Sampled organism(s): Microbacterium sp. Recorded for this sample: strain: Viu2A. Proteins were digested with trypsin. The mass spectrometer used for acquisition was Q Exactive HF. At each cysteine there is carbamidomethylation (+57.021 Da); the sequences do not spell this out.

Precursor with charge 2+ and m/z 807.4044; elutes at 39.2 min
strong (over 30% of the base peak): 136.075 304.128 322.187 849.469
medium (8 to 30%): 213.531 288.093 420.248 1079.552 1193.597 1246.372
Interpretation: GTYVNTETGTAVATTK
Probability: 0.90
Mods: none | Calculated monoisotopic mass: 1612.7944 Da | Intensity explained: 65% | Bond coverage: 4 of 15 | Observed mass: 1612.794 Da
Peak labels:
136.075  imm(Y)
304.128  b3-H2O
420.248  y4
849.469  y9
1079.552  y11
1193.597  y12